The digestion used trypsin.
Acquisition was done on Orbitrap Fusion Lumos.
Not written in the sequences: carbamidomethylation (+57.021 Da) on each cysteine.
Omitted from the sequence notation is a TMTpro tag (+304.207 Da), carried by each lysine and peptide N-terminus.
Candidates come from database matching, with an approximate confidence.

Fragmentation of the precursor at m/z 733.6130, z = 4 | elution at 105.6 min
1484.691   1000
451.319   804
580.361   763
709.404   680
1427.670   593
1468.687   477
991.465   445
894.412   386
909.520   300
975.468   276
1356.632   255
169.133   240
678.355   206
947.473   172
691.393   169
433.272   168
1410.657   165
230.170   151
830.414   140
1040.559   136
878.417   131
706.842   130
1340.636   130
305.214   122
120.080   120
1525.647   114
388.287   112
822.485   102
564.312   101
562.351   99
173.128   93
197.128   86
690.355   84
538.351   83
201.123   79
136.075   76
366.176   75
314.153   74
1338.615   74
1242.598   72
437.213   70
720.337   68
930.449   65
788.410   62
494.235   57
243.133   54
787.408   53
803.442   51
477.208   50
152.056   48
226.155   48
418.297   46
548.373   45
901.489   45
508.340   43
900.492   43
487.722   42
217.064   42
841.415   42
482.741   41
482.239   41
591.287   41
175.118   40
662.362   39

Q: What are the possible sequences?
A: QMNM[+15.9949]S[+79.9663]PPPGNAGPVIMSLEEK 99%

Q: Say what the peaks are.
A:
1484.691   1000 b12-H3PO4
451.319   804 y1
580.361   763 y2
709.404   680 y3
1427.670   593 b11-H3PO4
1468.687   477 unassigned
991.465   445 b6-H3PO4
894.412   386 b5-H3PO4
909.520   300 y5
975.468   276 unassigned
1356.632   255 b10-H3PO4
169.133   240 internal-PV-CO
678.355   206 b3
947.473   172 unassigned
691.393   169 y3-H2O
433.272   168 b1
1410.657   165 unassigned
230.170   151 unassigned
830.414   140 unassigned
1040.559   136 y6
878.417   131 unassigned
706.842   130 unassigned
1340.636   130 unassigned
305.214   122 cleaved tag
120.080   120 unassigned
1525.647   114 b11
388.287   112 unassigned
822.485   102 y4
564.312   101 b2
562.351   99 y2-H2O
173.128   93 internal-SL-CO
197.128   86 internal-PV
690.355   84 unassigned
538.351   83 unassigned
201.123   79 internal-SL
136.075   76 unassigned
366.176   75 internal-PPGN
314.153   74 unassigned
1338.615   74 unassigned
1242.598   72 b9-H3PO4
437.213   70 internal-PPGNA
720.337   68 unassigned
930.449   65 unassigned
788.410   62 unassigned
494.235   57 internal-PPGNAG
243.133   54 internal-LE
787.408   53 unassigned
803.442   51 unassigned
477.208   50 unassigned
152.056   48 unassigned
226.155   48 unassigned
418.297   46 unassigned
548.373   45 unassigned
901.489   45 unassigned
508.340   43 unassigned
900.492   43 unassigned
487.722   42 unassigned
217.064   42 unassigned
841.415   42 unassigned
482.741   41 unassigned
482.239   41 unassigned
591.287   41 unassigned
175.118   40 unassigned
662.362   39 unassigned

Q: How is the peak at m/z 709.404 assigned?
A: Peak m/z 709.404 -> y3: the last 3 residues (EEK), charge 1+.